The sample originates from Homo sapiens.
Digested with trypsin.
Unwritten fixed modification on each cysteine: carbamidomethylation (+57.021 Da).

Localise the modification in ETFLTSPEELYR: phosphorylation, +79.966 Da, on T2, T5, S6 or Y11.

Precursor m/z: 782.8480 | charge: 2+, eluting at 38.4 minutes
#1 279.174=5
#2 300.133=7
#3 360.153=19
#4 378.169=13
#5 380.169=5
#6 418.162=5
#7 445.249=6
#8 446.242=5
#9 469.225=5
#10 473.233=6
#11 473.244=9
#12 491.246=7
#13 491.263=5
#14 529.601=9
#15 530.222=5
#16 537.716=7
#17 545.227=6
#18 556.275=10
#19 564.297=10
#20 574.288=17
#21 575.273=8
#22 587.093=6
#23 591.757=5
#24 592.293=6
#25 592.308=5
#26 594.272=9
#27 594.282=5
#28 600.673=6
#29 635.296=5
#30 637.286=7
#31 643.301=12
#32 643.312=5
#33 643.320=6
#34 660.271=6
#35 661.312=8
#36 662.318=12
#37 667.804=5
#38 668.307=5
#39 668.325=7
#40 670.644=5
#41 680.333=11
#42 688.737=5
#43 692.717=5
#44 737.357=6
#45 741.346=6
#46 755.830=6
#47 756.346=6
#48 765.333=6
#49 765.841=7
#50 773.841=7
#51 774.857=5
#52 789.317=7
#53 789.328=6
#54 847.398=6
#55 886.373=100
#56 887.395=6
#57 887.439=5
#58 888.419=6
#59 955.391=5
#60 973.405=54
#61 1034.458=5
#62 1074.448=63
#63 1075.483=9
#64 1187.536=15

site: Y11 | peptide: ETFLTSPEELY[Phospho]R. Ion evidence (y4 at 660.271, y5 at 789.317 and y6 at 886.373) fits Y11, not S6. Localization to Y11 is in line with y5 at 789.317, y6 at 886.373 and y7 at 973.405; localization to T5 is not. Judged by y6 at 886.373, y7 at 973.405 and y8 at 1074.448, the fit is to Y11 and not to T2.

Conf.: confident
Assigned peaks:
- b3-H2O, 360.15
- b3, 378.17
- int PEEL, 469.23
- b4-H2O, 473.24
- b4, 491.25
- b5-H2O, 574.29
- b5, 592.29
- y9++, 594.27
- y4, 660.27
- b6-H2O, 661.31
- y10++, 667.80
- y10++ iso1, 668.31
- prec-H2O++, 773.84
- y5, 789.32
- y6, 886.37
- y7-H2O, 955.39
- y7, 973.41
- b9, 1034.46
- y8, 1074.45
- y9, 1187.54